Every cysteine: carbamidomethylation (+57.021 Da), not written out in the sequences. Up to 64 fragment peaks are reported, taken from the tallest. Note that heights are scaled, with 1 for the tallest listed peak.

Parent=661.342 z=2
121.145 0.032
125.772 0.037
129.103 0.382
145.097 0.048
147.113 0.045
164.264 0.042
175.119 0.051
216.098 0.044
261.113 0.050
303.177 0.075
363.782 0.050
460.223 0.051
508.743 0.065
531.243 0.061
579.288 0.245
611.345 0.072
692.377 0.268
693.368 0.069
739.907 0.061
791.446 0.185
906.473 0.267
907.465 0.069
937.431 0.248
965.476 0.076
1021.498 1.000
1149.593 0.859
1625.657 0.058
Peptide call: TAKDDVLFEQR
Conf.: secure
Monoisotopic mass: 1320.6674 Da | Explained intensity: 68% | Backbone bonds with an ion: 8 of 10 | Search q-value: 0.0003 | Source protein: DDB1- and CUL4-associated factor 8 (LOC113497722, A0A7E5VYM7) | Position in protein: 247-257 | Taxon: Trichoplusia ni
Labelled peaks: 145.097 = a2, 175.119 = y1, 303.177 = y2, 531.243 = b5, 579.288 = y4, 692.377 = y5, 791.446 = y6, 906.473 = y7, 1021.498 = y8, 1149.593 = y9

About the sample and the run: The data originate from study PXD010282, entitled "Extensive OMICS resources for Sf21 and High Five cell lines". Species listed for the study: Spodoptera frugiperda and Trichoplusia ni. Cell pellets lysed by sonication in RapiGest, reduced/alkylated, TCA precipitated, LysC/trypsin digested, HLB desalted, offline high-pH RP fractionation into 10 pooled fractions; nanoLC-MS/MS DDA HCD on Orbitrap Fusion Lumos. Recorded for this sample: strain: High Five; material: cells; extract: tryptic peptides, high pH reversed-phase prefractionated; method: MaxQuant Andromeda peak list, HCD FTMS. The proteins underwent trypsin digestion. Peaks come from MaxQuant's processed lists, in which most multiply charged fragments are given as 1+.